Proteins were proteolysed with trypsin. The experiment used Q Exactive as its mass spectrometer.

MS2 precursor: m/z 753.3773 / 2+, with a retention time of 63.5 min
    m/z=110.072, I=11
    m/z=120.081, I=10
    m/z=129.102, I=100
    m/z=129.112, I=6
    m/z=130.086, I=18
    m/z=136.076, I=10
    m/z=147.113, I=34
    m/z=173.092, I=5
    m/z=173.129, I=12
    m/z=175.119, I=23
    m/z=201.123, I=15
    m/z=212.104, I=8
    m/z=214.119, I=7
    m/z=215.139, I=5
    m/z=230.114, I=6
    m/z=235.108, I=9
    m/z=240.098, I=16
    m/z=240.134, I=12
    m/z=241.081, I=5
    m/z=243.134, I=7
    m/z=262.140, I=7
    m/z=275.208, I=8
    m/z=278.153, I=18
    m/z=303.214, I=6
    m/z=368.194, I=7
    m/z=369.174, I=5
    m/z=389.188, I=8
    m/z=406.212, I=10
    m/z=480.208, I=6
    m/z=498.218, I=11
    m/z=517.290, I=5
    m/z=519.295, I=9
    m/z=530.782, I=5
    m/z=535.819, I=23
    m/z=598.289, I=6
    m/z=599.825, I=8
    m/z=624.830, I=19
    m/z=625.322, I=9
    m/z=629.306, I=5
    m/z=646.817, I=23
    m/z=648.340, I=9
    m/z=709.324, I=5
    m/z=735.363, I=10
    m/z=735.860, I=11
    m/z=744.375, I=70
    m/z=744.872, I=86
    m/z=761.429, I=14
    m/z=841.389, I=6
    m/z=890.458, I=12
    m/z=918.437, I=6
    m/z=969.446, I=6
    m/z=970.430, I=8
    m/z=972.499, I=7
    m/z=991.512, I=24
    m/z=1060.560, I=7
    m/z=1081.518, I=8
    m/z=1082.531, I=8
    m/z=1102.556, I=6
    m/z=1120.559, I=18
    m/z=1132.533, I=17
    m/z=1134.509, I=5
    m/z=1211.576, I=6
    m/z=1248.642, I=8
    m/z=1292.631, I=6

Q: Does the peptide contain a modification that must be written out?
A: Negative.

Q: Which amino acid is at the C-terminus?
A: K, lysine.

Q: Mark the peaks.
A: 147.113 y1, 278.153 y2, 406.212 y3, 519.295 y4, 648.340 y5, 761.429 y6, 890.458 y7, 991.512 y8, 1120.559 y9, 1248.642 y10, 624.830 y10^2, 129.102 y1-18, 130.086 y1-17, 389.188 y3-17, 1102.556 y9-18, 240.098 b2-18, 241.081 b2-17, 368.194 b3-18, 369.174 b3-17, 498.218 b4-17, 598.289 b5-18, 841.389 b7-17, 969.446 b8-18, 970.430 b8-17, 1082.531 b9-18, 1211.576 b10-17, 230.114 a2, 744.375 precursor-18^2, 744.872 precursor-17^2, 215.139 int EL-28, 243.134 int EL

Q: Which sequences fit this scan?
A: {"QEKETELELQMK": "near certain"}

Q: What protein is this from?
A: WD repeat-containing protein 75 (WDR75, Q8IWA0, Homo sapiens), residues 409 to 420.

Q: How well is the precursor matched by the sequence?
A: Referenced to the computed m/z of 753.3794, the error is -2.8 ppm.